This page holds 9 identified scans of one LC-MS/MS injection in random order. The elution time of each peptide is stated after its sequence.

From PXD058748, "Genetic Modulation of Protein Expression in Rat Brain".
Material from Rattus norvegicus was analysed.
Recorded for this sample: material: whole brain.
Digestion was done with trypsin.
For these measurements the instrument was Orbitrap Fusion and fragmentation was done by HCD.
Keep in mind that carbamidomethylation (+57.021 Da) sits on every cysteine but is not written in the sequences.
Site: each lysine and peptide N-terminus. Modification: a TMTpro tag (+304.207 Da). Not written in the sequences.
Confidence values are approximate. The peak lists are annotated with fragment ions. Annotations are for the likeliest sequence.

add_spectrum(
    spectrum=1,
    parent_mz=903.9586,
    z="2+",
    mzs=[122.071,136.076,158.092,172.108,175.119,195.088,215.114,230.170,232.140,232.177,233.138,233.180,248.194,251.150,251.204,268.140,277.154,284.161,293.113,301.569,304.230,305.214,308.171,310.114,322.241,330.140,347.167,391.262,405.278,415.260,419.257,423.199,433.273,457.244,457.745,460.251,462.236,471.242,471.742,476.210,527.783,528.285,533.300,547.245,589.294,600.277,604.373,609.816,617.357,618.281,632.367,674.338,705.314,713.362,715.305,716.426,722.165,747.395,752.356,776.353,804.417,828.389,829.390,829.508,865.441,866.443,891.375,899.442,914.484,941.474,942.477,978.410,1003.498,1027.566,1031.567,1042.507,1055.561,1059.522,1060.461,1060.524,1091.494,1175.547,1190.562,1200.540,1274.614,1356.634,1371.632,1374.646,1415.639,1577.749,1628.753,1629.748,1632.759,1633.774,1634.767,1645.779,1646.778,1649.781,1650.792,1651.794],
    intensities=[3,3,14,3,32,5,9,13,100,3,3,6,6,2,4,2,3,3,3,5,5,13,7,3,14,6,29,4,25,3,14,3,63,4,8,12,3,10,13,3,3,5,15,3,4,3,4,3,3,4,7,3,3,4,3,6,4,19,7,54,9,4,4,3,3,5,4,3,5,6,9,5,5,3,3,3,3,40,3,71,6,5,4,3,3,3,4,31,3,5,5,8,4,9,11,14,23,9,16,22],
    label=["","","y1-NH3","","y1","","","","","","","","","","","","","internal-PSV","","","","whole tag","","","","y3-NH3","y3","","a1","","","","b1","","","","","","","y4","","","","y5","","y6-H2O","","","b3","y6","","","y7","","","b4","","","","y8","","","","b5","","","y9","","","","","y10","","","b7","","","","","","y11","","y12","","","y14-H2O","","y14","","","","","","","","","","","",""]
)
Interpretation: QPSVISDASAAEGDR, 0.90; alternatively QPSVISDASAAEDGR, 0.10
RT: 30.7 min

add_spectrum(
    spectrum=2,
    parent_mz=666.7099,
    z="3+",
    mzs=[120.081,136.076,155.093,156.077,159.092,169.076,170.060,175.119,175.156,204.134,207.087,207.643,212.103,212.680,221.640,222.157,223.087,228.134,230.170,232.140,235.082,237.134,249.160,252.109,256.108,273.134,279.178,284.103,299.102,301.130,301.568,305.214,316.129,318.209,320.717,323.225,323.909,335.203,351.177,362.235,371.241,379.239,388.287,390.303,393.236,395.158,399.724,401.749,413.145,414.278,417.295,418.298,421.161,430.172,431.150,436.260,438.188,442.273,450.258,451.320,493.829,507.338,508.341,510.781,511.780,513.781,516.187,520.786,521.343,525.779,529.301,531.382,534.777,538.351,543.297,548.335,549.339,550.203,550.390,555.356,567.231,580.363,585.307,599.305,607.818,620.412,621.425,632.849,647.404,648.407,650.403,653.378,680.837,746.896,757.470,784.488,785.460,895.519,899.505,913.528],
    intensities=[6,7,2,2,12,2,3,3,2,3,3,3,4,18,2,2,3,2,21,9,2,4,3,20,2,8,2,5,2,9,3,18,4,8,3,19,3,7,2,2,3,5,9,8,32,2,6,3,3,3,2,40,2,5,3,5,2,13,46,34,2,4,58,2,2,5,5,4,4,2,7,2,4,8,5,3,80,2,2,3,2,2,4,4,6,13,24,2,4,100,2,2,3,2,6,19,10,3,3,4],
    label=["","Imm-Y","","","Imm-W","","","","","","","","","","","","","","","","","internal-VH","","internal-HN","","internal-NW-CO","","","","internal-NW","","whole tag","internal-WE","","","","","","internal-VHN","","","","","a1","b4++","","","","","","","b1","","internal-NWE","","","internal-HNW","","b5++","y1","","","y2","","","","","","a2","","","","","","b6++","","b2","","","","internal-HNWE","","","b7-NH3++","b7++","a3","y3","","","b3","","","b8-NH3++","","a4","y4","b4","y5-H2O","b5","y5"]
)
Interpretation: LMVHNWEYLGK, 0.99
RT: 63.0 min

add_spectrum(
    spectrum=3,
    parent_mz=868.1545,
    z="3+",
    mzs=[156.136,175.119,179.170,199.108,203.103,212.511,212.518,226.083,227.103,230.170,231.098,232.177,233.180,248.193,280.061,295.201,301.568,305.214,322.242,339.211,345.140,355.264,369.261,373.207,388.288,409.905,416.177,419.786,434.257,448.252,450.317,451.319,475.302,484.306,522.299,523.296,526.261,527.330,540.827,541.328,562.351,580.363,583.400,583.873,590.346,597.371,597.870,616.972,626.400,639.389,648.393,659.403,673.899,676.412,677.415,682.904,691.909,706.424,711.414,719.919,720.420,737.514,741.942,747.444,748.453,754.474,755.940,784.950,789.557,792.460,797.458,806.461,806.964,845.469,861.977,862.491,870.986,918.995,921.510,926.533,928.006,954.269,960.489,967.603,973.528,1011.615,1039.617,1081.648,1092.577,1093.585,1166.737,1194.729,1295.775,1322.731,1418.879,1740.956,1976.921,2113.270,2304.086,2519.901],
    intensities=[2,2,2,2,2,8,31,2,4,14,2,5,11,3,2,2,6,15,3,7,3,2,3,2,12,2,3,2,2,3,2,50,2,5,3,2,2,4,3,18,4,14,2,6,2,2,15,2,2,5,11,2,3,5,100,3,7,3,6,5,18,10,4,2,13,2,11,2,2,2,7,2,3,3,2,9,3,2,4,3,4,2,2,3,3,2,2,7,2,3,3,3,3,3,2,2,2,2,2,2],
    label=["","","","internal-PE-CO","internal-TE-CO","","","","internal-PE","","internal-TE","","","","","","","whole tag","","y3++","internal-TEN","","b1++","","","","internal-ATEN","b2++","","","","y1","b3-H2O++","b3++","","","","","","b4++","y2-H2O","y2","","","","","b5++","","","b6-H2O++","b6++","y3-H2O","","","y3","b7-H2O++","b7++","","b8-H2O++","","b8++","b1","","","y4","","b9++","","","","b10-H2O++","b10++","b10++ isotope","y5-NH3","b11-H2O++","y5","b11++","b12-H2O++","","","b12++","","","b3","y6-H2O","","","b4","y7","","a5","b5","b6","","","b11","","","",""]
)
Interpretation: KTENLTSGATENAPEK, 0.99
RT: 30.6 min

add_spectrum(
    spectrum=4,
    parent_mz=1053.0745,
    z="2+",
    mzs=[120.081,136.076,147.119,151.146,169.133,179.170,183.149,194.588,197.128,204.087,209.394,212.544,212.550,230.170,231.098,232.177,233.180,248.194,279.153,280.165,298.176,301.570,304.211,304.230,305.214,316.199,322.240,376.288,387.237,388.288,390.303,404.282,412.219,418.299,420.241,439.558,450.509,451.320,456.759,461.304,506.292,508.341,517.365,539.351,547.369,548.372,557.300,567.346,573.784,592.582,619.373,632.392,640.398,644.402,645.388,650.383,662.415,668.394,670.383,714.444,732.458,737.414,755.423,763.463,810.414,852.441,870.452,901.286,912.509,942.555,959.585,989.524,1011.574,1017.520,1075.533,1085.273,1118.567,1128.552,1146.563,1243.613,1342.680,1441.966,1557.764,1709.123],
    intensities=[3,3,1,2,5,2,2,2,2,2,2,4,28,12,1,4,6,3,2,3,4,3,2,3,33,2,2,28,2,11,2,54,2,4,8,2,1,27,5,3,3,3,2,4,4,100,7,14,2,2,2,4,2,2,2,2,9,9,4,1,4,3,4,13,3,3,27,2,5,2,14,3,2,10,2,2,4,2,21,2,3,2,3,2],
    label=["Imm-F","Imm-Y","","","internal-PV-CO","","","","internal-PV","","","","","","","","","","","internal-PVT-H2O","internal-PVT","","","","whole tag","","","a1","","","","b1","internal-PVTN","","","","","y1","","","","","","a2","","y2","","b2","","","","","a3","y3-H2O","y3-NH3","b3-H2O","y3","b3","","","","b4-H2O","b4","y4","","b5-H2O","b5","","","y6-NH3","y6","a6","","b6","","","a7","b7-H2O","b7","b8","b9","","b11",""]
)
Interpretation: VYTSDFEPVTNPK, 0.99
RT: 54.8 min

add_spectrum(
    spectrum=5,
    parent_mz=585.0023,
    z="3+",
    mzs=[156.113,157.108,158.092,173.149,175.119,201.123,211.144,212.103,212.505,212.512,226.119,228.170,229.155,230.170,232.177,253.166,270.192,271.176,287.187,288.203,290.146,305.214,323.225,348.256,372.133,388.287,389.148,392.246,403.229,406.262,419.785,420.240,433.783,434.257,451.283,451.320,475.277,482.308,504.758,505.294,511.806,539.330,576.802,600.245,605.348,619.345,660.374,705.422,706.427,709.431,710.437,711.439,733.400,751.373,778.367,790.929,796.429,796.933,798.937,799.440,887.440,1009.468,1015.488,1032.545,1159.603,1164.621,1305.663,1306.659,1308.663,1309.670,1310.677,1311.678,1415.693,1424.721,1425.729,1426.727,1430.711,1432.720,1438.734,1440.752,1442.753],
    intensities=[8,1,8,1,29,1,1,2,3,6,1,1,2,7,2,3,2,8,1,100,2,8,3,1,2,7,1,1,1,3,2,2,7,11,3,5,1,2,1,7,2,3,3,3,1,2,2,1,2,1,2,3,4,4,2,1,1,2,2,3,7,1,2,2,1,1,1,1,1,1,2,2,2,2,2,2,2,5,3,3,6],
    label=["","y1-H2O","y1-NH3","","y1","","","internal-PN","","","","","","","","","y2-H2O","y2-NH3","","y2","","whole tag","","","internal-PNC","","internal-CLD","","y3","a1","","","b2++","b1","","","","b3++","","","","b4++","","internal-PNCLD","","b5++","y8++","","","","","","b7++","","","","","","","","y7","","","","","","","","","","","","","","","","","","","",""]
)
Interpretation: EKPNCLDLR, 0.99
RT: 31.0 min

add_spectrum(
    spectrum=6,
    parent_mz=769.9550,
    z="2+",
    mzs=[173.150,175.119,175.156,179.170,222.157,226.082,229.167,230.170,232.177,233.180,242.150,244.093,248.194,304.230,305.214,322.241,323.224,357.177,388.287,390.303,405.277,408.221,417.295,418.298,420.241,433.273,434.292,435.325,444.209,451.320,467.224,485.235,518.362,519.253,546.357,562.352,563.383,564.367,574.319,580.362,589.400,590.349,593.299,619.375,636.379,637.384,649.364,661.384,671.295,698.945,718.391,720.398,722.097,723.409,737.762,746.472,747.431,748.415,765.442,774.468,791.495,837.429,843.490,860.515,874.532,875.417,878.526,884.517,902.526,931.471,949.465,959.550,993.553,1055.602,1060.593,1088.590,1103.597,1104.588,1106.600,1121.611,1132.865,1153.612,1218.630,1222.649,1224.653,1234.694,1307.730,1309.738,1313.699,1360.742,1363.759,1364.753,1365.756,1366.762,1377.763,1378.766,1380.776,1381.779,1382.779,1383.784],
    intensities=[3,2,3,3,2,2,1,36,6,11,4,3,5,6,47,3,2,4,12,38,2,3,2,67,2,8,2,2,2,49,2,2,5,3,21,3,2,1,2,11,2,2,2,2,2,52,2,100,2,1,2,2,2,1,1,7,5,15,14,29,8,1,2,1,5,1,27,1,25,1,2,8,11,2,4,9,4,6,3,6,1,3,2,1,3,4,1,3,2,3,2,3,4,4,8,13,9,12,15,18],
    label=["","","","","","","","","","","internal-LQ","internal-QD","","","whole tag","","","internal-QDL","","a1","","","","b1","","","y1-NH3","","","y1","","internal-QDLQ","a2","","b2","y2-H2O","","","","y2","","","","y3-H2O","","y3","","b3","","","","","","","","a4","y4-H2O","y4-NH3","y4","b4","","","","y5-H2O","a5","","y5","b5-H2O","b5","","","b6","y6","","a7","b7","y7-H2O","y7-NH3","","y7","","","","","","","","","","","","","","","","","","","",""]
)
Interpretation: LQDLQGEK, 0.99
RT: 40.7 min

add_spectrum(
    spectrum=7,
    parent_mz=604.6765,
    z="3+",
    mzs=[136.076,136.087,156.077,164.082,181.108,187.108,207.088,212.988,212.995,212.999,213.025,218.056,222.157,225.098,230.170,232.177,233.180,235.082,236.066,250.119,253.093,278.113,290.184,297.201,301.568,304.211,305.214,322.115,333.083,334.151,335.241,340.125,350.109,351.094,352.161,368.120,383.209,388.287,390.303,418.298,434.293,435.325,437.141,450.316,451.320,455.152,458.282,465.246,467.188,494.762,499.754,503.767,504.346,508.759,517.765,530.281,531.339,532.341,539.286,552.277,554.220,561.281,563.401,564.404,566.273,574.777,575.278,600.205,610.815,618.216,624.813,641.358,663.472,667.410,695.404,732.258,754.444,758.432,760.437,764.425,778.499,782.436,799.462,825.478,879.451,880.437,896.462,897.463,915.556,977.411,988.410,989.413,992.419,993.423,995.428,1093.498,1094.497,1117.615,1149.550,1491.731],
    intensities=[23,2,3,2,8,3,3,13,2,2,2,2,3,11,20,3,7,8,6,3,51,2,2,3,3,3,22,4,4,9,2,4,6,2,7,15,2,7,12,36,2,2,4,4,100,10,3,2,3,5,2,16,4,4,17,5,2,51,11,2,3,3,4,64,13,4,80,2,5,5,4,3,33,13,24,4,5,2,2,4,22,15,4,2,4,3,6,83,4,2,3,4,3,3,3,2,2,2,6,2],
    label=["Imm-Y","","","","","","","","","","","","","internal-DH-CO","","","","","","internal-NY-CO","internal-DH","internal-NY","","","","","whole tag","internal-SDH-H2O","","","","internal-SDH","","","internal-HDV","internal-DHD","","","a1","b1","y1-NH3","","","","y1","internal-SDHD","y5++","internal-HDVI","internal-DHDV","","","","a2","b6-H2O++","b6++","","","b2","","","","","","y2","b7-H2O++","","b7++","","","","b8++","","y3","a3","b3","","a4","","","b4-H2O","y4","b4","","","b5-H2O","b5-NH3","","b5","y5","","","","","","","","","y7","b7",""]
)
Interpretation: LNYSDHDVIK, 0.99
RT: 39.2 min

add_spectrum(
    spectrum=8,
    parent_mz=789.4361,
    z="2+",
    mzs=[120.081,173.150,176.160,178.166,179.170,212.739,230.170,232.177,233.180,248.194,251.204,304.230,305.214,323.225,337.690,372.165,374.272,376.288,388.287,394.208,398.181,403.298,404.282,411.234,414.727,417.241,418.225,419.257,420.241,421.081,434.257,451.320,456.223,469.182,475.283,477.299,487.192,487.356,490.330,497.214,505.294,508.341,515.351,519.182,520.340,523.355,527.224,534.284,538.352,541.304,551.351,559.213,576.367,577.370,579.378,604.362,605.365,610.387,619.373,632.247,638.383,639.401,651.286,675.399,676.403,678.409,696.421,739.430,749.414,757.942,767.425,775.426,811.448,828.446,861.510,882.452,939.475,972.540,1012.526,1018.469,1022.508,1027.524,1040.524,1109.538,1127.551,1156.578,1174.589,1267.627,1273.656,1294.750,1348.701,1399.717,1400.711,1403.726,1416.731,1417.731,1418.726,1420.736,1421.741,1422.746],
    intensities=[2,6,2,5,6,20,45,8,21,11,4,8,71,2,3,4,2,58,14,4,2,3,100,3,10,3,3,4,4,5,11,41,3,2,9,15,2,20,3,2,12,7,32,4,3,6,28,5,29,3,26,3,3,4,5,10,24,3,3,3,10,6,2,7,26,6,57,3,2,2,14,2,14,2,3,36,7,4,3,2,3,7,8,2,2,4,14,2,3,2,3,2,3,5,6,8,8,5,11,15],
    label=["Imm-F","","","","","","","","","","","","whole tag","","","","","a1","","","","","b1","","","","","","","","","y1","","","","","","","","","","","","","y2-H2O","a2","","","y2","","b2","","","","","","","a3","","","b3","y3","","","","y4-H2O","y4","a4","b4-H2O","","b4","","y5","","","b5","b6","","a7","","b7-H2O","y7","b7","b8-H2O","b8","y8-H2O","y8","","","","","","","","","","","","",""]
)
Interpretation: VFSEDGTSK, 0.99
RT: 35.0 min

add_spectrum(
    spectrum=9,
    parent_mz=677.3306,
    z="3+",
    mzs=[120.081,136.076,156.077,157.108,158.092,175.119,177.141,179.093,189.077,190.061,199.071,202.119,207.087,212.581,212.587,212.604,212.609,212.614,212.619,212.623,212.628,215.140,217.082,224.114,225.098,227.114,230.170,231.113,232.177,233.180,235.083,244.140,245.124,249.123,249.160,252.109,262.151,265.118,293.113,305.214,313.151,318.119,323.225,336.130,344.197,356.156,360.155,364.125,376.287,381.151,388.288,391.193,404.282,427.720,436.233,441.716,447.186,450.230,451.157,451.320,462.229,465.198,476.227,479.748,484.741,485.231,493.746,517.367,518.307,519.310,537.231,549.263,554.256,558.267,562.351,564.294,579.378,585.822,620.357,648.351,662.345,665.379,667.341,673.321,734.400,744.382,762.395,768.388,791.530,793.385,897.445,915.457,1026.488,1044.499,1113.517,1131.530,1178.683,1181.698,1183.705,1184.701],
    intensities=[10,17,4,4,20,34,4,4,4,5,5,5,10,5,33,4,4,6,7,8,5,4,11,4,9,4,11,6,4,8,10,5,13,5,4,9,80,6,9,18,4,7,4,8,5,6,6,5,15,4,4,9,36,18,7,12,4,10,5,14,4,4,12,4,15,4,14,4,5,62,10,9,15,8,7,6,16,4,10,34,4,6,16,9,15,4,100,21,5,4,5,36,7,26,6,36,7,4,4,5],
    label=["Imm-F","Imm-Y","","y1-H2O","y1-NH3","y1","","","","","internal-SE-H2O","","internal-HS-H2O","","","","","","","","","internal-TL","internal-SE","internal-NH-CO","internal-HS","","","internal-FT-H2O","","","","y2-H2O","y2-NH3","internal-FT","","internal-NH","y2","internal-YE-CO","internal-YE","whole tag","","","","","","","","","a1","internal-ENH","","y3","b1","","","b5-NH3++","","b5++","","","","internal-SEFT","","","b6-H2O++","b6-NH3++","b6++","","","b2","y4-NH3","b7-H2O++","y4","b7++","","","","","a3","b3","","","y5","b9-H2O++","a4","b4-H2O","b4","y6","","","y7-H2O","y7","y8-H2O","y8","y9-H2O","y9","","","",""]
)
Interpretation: VDENHSEFTLYESR, 0.99
RT: 37.4 min